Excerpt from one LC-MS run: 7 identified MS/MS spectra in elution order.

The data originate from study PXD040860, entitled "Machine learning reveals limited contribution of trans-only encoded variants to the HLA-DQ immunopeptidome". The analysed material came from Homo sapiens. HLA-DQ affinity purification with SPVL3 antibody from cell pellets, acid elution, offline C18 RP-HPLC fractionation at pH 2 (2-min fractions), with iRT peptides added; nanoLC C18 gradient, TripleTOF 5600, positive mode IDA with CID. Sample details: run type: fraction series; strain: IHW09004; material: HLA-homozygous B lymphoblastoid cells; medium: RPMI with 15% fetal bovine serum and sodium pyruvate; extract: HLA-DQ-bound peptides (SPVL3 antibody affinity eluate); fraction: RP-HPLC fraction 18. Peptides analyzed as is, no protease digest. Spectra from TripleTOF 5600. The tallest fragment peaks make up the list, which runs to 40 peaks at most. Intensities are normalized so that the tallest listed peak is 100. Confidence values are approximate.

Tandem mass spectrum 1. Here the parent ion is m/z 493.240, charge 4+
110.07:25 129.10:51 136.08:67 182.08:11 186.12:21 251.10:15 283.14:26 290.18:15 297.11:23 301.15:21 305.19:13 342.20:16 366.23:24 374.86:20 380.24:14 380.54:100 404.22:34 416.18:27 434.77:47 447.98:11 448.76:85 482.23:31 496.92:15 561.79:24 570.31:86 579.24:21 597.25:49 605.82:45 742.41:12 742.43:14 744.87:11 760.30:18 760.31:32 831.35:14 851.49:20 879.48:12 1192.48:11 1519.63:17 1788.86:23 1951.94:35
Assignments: 182.08 y1 +Y, 297.11 y2 +D, 482.23 y4 +GK, 597.25 y5 +D, 760.31 y6 +Y, 831.35 y7 +A, 416.18 y7++, 570.31 b9++, 380.54 b9+++, 605.82 b10++ +A, 404.22 b10+++, 744.87 b12++ +YD, 496.92 b12+++, 1788.86 b15 +GKD, 579.24 y5-H2O, 561.79 b9-NH3++, 186.12 internal-GK, 301.15 internal-DGK, 110.07 Imm-H, 136.08 Imm-Y
Candidate sequences:
#1 RLLRGHDQYAYDGKDY: fairly confident, 90%
Calculated mass: 1968.9442 Da; Matched intensity: 59%; Taxon: Homo sapiens; Measured neutral mass: 1968.931 Da

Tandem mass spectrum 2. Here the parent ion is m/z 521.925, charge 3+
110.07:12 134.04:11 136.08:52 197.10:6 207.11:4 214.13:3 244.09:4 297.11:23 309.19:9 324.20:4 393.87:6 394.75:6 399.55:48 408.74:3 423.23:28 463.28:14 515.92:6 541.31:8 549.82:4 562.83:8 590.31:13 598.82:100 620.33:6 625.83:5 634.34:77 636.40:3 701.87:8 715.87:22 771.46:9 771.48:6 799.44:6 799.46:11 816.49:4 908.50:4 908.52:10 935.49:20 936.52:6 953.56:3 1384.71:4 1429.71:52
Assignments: 134.04 y1 +D, 297.11 y2 +Y, 214.13 b2 +GR, 598.82 b10++, 634.34 b11++ +A, 715.87 b12++ +Y, 197.10 b2-NH3, 636.40 b6-NH3, 590.31 b10-NH3++, 625.83 b11-NH3++, 515.92 precursor-H2O+++, 244.09 internal-DQ, 110.07 Imm-H, 136.08 Imm-Y
Candidate sequences:
#1 GRLLRGHDQYAYD: fairly confident, 90%
Calculated mass: 1562.7590 Da; Matched intensity: 54%; Taxon: Homo sapiens; Measured neutral mass: 1562.753 Da

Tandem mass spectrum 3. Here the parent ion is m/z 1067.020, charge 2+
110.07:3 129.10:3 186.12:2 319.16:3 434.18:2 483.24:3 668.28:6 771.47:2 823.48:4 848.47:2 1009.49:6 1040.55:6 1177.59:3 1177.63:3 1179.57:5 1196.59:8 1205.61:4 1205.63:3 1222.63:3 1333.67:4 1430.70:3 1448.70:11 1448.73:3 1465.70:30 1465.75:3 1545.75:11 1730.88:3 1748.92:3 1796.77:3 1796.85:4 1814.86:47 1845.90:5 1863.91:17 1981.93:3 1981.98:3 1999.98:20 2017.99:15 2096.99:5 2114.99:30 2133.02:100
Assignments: 319.16 y3 +GKD, 434.18 y4 +D, 668.28 y6 +AY, 1863.91 y16, 483.24 b5, 1465.75 b13, 1814.86 b16 +AYD, 1999.98 b18 +GK, 1845.90 y16-H2O, 848.47 b8-NH3, 1448.70 b13-NH3, 1796.85 b16-H2O, 1981.98 b18-H2O, 2133.02 precursor, 110.07 Imm-H
Candidate sequences:
#1 GPDGRLLRGHDQYAYDGKD: fairly confident, 90%
Calculated mass: 2132.0035 Da; Matched intensity: 58%; Taxon: Homo sapiens; Measured neutral mass: 2132.025 Da

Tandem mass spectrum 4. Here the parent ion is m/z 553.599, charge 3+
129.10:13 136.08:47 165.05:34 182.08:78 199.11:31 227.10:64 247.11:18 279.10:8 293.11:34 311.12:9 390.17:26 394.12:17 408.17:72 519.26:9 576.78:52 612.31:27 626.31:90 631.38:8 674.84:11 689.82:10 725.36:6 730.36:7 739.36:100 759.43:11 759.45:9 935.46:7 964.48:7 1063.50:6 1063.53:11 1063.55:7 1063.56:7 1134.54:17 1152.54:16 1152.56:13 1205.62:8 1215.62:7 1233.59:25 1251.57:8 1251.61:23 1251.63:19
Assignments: 182.08 y1 +Y, 311.12 y2 +E, 408.17 y3 +P, 631.38 b6, 759.43 b7 +Q, 519.26 b9++ +YD, 1152.56 b10 +D, 576.78 b10++, 1251.63 b11 +V, 626.31 b11++, 674.84 b12++ +P, 739.36 b13++ +E, 293.11 y2-H2O, 390.17 y3-H2O, 1134.54 b10-H2O, 1233.59 b11-H2O, 730.36 b13-H2O++, 199.11 internal-PE-CO, 227.10 internal-PE, 279.10 internal-YD, 394.12 internal-YDD, 136.08 Imm-Y
Candidate sequences:
#1 STKKSVQYDDVPEY: confident, 99%
Calculated mass: 1657.7835 Da; Matched intensity: 77%; Taxon: Homo sapiens; Measured neutral mass: 1657.775 Da

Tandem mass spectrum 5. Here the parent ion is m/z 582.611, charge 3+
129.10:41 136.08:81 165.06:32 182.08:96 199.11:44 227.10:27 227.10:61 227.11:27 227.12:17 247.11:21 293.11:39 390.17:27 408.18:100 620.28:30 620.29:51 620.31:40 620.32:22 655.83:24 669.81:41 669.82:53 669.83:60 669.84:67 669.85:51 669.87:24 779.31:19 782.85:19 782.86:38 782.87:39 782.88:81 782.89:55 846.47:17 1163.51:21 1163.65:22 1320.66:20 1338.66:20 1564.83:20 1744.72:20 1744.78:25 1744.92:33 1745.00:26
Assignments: 182.08 y1 +Y, 408.18 y3 +PE, 846.47 b8, 620.29 b11++ +YDD, 1338.66 b12 +V, 669.83 b12++, 782.88 b14++ +PE, 293.11 y2-H2O, 390.17 y3-H2O, 1320.66 b12-H2O, 136.08 Imm-Y
Candidate sequences:
#1 SSTKKSVQYDDVPEY: fairly confident, 90%
Calculated mass: 1744.8156 Da; Matched intensity: 38%; Taxon: Homo sapiens; Measured neutral mass: 1744.811 Da

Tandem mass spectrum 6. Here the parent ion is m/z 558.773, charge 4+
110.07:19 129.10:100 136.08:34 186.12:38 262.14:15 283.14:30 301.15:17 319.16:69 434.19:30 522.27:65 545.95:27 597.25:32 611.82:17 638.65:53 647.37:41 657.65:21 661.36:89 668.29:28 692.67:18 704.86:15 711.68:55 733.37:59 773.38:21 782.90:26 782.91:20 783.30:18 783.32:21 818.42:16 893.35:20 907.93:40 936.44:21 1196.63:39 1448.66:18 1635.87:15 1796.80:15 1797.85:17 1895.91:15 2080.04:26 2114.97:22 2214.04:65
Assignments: 262.14 y2 +KD, 319.16 y3 +G, 434.19 y4 +D, 597.25 y5 +Y, 668.29 y6 +A, 692.67 y18+++, 711.68 y19+++ +G, 782.90 b14++, 522.27 b14+++, 1635.87 b15 +A, 818.42 b15++, 545.95 b15+++, 638.65 b17+++ +YD, 657.65 b18+++ +G, 301.15 y3-H2O, 2114.97 y19-H2O, 283.14 b6-NH3++, 1895.91 b17-H2O, 129.10 a2, 186.12 internal-GK, 110.07 Imm-H, 136.08 Imm-Y
Candidate sequences:
#1 VGPDGRLLRGHDQYAYDGKD: fairly confident, 90%
Calculated mass: 2231.0719 Da; Matched intensity: 57%; Taxon: Homo sapiens; Measured neutral mass: 2231.063 Da

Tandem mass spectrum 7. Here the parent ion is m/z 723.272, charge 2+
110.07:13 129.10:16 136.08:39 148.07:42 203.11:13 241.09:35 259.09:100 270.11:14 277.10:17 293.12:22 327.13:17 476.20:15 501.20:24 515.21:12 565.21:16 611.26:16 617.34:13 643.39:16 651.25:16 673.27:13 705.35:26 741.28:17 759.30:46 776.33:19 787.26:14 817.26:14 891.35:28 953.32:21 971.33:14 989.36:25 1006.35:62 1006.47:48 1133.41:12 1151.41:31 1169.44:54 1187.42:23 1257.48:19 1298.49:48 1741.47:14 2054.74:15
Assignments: 148.07 y1 +E, 277.10 y2 +E, 817.26 y6, 327.13 b4, 515.21 b6 +TS, 776.33 b8 +NF, 891.35 b9 +D, 1006.35 b10 +D, 1169.44 b11 +Y, 1298.49 b12 +E, 259.09 y2-H2O, 611.26 b7-H2O, 759.30 b8-NH3, 989.36 b10-NH3, 1151.41 b11-H2O, 270.11 internal-PGD, 293.12 internal-YE, 136.08 Imm-Y
Candidate sequences:
#1 GPGDTSNFDDYEE: confident, 98%
Calculated mass: 1444.5266 Da; Matched intensity: 60%; Taxon: Homo sapiens; Measured neutral mass: 1444.529 Da